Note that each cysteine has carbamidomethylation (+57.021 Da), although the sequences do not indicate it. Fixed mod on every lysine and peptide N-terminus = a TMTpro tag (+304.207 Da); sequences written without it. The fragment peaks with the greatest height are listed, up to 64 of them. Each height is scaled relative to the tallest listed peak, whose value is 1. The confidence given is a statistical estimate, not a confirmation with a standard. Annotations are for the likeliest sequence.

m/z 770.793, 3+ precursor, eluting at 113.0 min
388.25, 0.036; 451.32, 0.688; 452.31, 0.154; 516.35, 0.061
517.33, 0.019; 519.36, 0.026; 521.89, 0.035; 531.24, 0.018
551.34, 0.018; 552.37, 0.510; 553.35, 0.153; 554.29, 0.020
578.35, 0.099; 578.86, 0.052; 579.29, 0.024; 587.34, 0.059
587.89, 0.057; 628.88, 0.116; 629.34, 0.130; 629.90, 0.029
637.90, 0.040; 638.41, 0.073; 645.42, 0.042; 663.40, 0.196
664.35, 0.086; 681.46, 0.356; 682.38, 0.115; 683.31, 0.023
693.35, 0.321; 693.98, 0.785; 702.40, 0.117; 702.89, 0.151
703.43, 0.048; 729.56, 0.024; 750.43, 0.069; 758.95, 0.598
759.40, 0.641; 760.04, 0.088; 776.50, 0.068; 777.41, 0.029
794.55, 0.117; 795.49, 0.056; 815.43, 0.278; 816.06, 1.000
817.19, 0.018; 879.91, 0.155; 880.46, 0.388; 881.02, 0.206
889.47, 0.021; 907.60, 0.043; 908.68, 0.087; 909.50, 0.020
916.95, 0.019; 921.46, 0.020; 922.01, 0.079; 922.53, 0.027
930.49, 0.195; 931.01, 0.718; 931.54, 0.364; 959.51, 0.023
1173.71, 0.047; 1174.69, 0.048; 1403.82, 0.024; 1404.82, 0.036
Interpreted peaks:
y1: 451.32
y1 M+1: 452.31
b2: 519.36
b7-H2O 2+: 521.89
y2: 552.37
y2 M+1: 553.35
b8-H2O 2+: 578.35
b8 2+: 587.34
b9-H2O 2+: 628.88
b9 2+: 637.90
y3-H2O: 663.40
y3-H2O M+1: 664.35
y3: 681.46
y3 M+1: 682.38
b10-H2O 2+: 693.35
b10 2+: 702.89
b4: 729.56
b11 2+: 759.40
y4-H2O: 776.50
y4: 794.55
y4 M+1: 795.49
b12 2+: 815.43
b13 2+: 880.46
y5: 907.60
b14 2+: 931.01
b6: 959.51
b8: 1173.71
b10: 1403.82
Proposed sequence: LTPITETLTELLETK, firm
Chemical formula: C92[13C]14H182N18[15N]4O33; Calculated monoisotopic mass: 2309.3591 Da; Bonds covered: 10 of 14; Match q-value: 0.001; Protein's organism: Streptomyces formicae; Stretches of unproven order: L1-T2, P3-I4, T5-E6, T7-L8

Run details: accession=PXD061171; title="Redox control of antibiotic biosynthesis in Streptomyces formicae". The biological source of the sample is Streptomyces formicae. Sample details: material: whole-cell biomass; medium: SFM agar; time: 5 days growth. enzyme=trypsin. Peptides were fragmented with CID and the spectra were recorded on Orbitrap Eclipse. The fragment scans are low resolution (about ±0.5 m/z).